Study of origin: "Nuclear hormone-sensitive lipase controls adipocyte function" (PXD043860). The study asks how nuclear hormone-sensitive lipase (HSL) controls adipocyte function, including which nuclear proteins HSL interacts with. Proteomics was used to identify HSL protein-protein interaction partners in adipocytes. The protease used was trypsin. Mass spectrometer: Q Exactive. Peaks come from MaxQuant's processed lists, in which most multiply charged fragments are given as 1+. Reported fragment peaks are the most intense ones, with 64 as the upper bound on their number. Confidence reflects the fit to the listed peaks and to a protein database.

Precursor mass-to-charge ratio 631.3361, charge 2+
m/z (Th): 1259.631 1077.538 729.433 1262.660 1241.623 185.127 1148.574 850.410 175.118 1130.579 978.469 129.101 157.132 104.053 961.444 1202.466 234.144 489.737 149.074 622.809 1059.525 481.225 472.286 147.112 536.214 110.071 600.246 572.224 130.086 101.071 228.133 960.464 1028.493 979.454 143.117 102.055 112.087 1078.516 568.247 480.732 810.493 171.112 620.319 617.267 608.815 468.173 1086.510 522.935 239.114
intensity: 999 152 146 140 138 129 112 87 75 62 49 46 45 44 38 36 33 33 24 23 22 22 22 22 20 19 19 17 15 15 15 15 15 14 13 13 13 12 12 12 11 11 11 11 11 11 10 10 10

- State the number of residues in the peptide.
  Length: 11 residues.

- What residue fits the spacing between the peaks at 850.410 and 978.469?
  The residue matching the gap of 128.059 is glutamine (Q), residue mass 128.059.

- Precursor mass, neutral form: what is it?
  Using (m/z − 1.00728) × 2, the mass is 1260.658 Da.

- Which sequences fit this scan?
  #1 IAVQTEKEESK (confidence 0.99)

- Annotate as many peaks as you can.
  101.071: immonium Q
102.055: immonium E
129.101: y1-H2O+
130.086: y1-NH3+
147.112: y1+
157.132: a2+
185.127: b2+
234.144: y2+
480.732: y8-H2O++
481.225: y8-NH3++
489.737: y8++
620.319: y5+
850.410: y7+
960.464: y8-H2O+
961.444: y8-NH3+
978.469: y8+
1059.525: y9-H2O+
1077.538: y9+
1148.574: y10+

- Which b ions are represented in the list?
  b2.

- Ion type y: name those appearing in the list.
  y1, y2, y5, y7, y8, y9 and y10.